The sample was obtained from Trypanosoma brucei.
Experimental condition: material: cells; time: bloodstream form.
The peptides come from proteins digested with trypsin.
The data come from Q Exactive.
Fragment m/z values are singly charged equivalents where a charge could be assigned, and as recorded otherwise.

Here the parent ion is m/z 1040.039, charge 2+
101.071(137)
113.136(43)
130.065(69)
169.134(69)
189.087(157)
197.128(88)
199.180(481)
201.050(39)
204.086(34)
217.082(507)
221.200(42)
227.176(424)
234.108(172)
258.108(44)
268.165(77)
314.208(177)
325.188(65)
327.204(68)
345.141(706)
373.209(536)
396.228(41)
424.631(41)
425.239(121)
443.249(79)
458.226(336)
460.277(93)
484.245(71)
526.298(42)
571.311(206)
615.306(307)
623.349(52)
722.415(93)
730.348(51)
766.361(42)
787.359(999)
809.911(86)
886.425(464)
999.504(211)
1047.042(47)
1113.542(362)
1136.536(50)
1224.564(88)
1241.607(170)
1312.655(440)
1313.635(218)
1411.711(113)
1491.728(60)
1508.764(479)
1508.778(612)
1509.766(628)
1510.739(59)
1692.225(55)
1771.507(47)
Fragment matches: 373.209 is y3; 615.306 is y5; 730.348 is y6; 787.359 is y7; 886.425 is y8; 999.504 is y9; 1113.542 is y10; 1241.607 is y11; 1312.655 is y12; 1411.711 is y13; 1508.764 is y14; 227.176 is b2; 314.208 is b3; 443.249 is b4; 571.311 is b5; 484.245 is y4-17; 1224.564 is y11-17; 1491.728 is y14-17; 809.911 is y15-18^2; 425.239 is b4-18; 199.180 is a2; 169.134 is internal PV-28; 189.087 is internal SE-28; 197.128 is internal PV; 217.082 is internal SE; 258.108 is internal EQ; 268.165 is internal PVA; 325.188 is internal QPV; 327.204 is internal NLV; 345.141 is internal SEQ; 458.226 is internal ISEQ; 623.349 is internal PVAQNL; 101.071 is Q immonium; 1509.766 is y14 isotope
ID: LISEQPVAQNLVGDNQPT(fo)K - strong
PTMs: formylation on T18
Molecular formula: C89H147N25O32
Theoretical neutral mass: 2078.0644 Da
Bond coverage: 14 of 18
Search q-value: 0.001
Source protein: Variant surface glycoprotein MITAT 1.2 (P26332)
Location: 341-359
Protein's organism: Trypanosoma brucei
Precursor neutral mass: 2078.063 Da